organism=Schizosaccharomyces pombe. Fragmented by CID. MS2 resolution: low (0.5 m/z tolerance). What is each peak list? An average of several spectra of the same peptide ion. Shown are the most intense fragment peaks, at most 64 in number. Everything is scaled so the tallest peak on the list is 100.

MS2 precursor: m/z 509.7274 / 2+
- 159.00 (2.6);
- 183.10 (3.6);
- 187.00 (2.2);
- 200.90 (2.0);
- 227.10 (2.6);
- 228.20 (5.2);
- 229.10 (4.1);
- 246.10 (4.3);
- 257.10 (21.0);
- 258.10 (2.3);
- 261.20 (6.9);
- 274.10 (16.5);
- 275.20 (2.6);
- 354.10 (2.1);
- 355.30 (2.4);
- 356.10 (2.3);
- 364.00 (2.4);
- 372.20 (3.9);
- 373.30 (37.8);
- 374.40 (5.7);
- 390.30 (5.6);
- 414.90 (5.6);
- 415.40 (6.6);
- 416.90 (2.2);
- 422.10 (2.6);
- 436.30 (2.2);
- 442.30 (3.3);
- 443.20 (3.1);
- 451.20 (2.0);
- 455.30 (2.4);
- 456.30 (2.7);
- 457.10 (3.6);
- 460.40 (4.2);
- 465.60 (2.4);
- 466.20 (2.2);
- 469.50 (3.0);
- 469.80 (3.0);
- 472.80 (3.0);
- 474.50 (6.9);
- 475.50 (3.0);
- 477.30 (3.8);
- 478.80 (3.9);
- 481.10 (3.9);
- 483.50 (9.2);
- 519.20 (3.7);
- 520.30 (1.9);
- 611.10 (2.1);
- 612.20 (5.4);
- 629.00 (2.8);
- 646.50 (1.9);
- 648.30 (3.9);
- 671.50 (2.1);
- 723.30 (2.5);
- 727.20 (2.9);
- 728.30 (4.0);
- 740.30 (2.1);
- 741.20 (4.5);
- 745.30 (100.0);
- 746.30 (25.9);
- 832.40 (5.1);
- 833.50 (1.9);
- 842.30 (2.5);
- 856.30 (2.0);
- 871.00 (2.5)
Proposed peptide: WSPEEENK [0.99]
Mods: none | Share of listed intensity explained: 60% | Residues the ladder does not order: N7-K8
Ion assignments: 246.10 (a2), 257.10 (b2-NH3), 261.20 (y2), 274.10 (b2), 372.20 (y3-H2O), 373.30 (y6²⁺), 390.30 (y3), 519.20 (y4), 648.30 (y5), 728.30 (y6-NH3), 740.30 (b6-H2O), 745.30 (y6), 746.30 (y6 iso1), 832.40 (y7), 833.50 (y7 iso1)